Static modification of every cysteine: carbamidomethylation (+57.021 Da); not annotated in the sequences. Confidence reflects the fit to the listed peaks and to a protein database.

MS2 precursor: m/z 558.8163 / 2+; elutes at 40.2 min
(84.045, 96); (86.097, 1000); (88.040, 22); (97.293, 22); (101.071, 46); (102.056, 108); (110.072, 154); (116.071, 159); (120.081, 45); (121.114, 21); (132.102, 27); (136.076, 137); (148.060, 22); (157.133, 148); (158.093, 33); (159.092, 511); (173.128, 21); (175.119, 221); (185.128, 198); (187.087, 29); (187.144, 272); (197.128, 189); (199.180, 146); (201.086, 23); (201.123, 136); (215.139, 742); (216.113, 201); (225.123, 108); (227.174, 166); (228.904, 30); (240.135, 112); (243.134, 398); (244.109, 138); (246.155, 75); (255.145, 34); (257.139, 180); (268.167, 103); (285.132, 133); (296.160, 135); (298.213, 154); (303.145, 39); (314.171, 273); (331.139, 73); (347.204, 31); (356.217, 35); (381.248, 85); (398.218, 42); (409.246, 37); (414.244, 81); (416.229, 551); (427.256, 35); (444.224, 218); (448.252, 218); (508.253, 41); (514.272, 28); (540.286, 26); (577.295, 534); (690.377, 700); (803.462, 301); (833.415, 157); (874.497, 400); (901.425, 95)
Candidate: ELALLETTAR
Probability: 99%
Modifications: none
Formula: C48H85N13O17
Theoretical neutral mass: 1115.6186 Da
Explained intensity: 60%
Bonds covered: 8 of 9
From protein: Uncharacterized protein (CCNA_01929, A0A0H3C938)
Position in protein: 38-47
Protein's organism: Caulobacter vibrioides
Measured neutral mass: 1115.618 Da
Order not fixed by the main ion series: E1-L2
Assigned peaks:
- 86.097: L/I immonium
- 215.139: a2
- 690.377: y6
- 577.295: y5
- 874.497: y8
- 243.134: b2
- 803.462: y7
- 314.171: b3
- 175.119: y1
- 448.252: y4
- 185.128: int(LA)
- 227.174: int(LL)
- 298.213: int(LAL)
- 157.133: int(LA-CO)
- 199.180: int(LL-CO)
- 296.160: b3-H2O
- 102.056: a1
- 225.123: b2-H2O
- 84.045: E-H2O immonium
- 246.155: y2
- 409.246: b4-H2O
- 427.256: b4
- 356.217: int(LLE)
- 158.093: y1-NH3
- 347.204: y3

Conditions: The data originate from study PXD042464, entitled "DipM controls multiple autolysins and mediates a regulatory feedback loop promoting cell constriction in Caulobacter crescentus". This sample is of Caulobacter vibrioides origin. The study maps protein interaction partners of the cell-division regulator DipM and its autolysin targets in Caulobacter crescentus by crosslinking co-immunoprecipitation and mass spectrometry. These runs belong to the SdpA-FLAG bait experiment, in which the FLAG-tagged lytic transglycosylase SdpA is compared with an untagged SdpA control strain. Experimental condition: strain: NA1000 derivative; material: cells; extract: anti-FLAG co-immunoprecipitation after formaldehyde crosslinking. The digestion used trypsin. The instrument in this experiment was Q Exactive Plus; ions were fragmented by HCD.